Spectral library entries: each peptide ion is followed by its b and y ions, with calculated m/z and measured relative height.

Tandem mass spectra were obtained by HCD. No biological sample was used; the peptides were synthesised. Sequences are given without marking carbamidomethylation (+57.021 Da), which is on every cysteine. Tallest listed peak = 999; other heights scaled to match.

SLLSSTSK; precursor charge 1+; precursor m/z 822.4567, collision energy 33
[147.113] 160 = y1
[201.123] 809 = b2
[234.145] 390 = y2
[314.207] 400 = b3
[335.193] 589 = y3
[401.239] 270 = b4
[422.225] 669 = y4
[488.271] 40 = b5
[509.257] 999 = y5
[589.319] 60 = b6
[622.341] 539 = y6
[735.425] 40 = y7

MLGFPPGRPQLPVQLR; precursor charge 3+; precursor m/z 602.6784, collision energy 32
[175.119] 30 = y1
[245.132] 140 = b2
[302.153] 150 = b3
[449.222] 10 = b4
[582.354] 10 = y10 2+
[612.383] 10 = y5
[630.880] 140 = y11 2+
[679.407] 999 = y12 2+
[752.941] 50 = y13 2+
[781.452] 470 = y14 2+
[816.458] 10 = b15 2+
[837.994] 60 = y15 2+
[950.578] 20 = y8

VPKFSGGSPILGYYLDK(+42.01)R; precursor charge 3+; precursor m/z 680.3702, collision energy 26
[175.119] 30 = y1
[197.128] 20 = b2
[325.223] 20 = b3
[345.224] 210 = y2
[368.703] 80 = y5 2+
[380.703] 20 = b8 2+
[429.229] 240 = b9 2+
[450.235] 100 = y6 2+
[460.251] 280 = y3
[478.745] 20 = y7 2+
[485.771] 160 = b10 2+
[535.287] 90 = y8 2+
[542.313] 80 = b11 2+
[570.824] 80 = b12 2+
[573.336] 460 = y4
[640.356] 60 = y10 2+
[652.356] 60 = b13 2+
[673.367] 20 = b7
[733.888] 30 = b14 2+
[736.399] 589 = y5
[760.399] 170 = b8
[899.462] 270 = y6
[956.484] 999 = y7
[970.536] 430 = b10
[1069.568] 290 = y8
[1083.620] 90 = b11
[1140.641] 130 = b12
[1182.652] 30 = y9
[1303.704] 50 = b13

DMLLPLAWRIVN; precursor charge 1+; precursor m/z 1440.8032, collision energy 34
[247.075] 450 = b2
[360.159] 999 = b3
[473.243] 370 = b4
[501.314] 110 = y4
[570.296] 170 = b5
[683.380] 60 = b6
[687.394] 70 = y5
[754.417] 180 = b7
[758.431] 70 = y6
[940.496] 60 = b8
[968.568] 90 = y8
[1096.597] 160 = b9
[1194.736] 100 = y10
[1209.681] 80 = b10
[1308.750] 150 = b11
[1325.776] 110 = y11

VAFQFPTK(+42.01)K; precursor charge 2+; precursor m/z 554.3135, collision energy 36
[147.113] 60 = y1
[171.113] 300 = b2
[258.163] 70 = y4 2+
[317.218] 300 = y2
[318.181] 70 = b3
[418.266] 160 = y3
[446.240] 30 = b4
[515.319] 999 = y4
[593.308] 10 = b5
[662.387] 629 = y5
[790.446] 80 = y6
[937.514] 140 = y7
[1008.551] 90 = y8

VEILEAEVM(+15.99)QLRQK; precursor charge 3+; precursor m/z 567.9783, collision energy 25
[147.113] 20 = y1
[229.118] 400 = b2
[342.202] 80 = b3
[431.272] 10 = y3
[455.286] 10 = b4
[459.763] 10 = y7 2+
[524.284] 20 = y8 2+
[559.803] 110 = y9 2+
[624.324] 290 = y10 2+
[672.415] 10 = y5
[680.866] 500 = y11 2+
[737.408] 999 = y12 2+
[801.930] 270 = y13 2+
[819.451] 10 = y6

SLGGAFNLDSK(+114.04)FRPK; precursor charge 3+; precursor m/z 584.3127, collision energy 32
[147.113] 20 = y1
[201.123] 210 = b2
[244.166] 90 = y2
[258.145] 20 = b3
[400.267] 80 = y3
[496.270] 20 = y7 2+
[547.335] 90 = y4
[552.812] 40 = y8 2+
[609.833] 100 = y9 2+
[683.367] 160 = y10 2+
[718.886] 90 = y11 2+
[747.397] 110 = y12 2+
[775.907] 999 = y13 2+
[789.473] 60 = y5
[832.449] 20 = y14 2+
[876.505] 200 = y6
[991.532] 330 = y7
[1104.616] 150 = y8
[1218.659] 150 = y9
[1365.727] 30 = y10

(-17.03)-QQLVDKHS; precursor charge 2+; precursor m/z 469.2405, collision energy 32
[106.050] 60 = y1
[240.098] 949 = b2
[243.109] 869 = y2
[293.153] 50 = y5 2+
[349.695] 330 = y6 2+
[353.182] 999 = b3
[371.204] 280 = y3
[416.719] 190 = b7 2+
[452.250] 130 = b4
[486.231] 829 = y4
[567.277] 140 = b5
[585.299] 669 = y5
[698.383] 330 = y6

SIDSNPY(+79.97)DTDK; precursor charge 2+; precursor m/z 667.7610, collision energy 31
[147.113] 30 = y1
[201.123] 280 = b2
[262.140] 20 = y2
[316.150] 170 = b3
[363.187] 60 = y3
[403.182] 40 = b4
[409.652] 80 = y6 2+
[466.673] 20 = y7 2+
[478.214] 70 = y4
[517.225] 20 = b5
[721.244] 50 = y5
[818.297] 999 = y6
[932.340] 160 = y7
[1019.372] 200 = y8
[1134.399] 440 = y9

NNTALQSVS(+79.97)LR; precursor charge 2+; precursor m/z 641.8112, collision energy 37
[175.119] 979 = y1
[229.093] 999 = b2
[288.203] 480 = y2
[330.141] 310 = b3
[455.201] 130 = y3
[1054.529] 250 = y9

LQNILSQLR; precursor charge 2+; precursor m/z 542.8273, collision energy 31
[175.119] 60 = y1
[242.150] 420 = b2
[288.203] 30 = y2
[356.193] 240 = b3
[416.262] 40 = y3
[469.277] 60 = b4
[486.285] 30 = y8 2+
[503.294] 310 = y4
[616.378] 539 = y5
[729.462] 200 = y6
[843.505] 999 = y7
[971.563] 40 = y8

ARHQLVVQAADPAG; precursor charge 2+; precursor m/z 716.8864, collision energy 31
[147.076] 10 = y2
[244.129] 999 = y3
[359.156] 160 = y4
[365.204] 20 = b3
[402.746] 50 = b7 2+
[430.193] 20 = y5
[466.775] 250 = b8 2+
[493.263] 40 = b4
[501.230] 20 = y6
[502.293] 250 = b9 2+
[537.812] 50 = b10 2+
[595.325] 440 = b11 2+
[606.347] 70 = b5
[629.289] 30 = y7
[643.852] 90 = b12 2+
[679.370] 50 = b13 2+
[705.415] 230 = b6
[728.357] 20 = y8
[804.484] 210 = b7
[932.542] 130 = b8
[1003.580] 80 = b9
[1074.617] 190 = b10
[1189.644] 879 = b11

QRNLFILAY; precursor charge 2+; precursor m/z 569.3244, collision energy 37
[182.081] 739 = y1
[253.118] 350 = y2
[256.651] 50 = b4 2+
[285.167] 40 = b2
[330.185] 100 = b5 2+
[366.202] 10 = y3
[386.727] 30 = b6 2+
[399.210] 50 = b3
[512.294] 260 = b4
[659.362] 889 = b5
[772.446] 999 = b6
[885.531] 270 = b7
[956.568] 80 = b8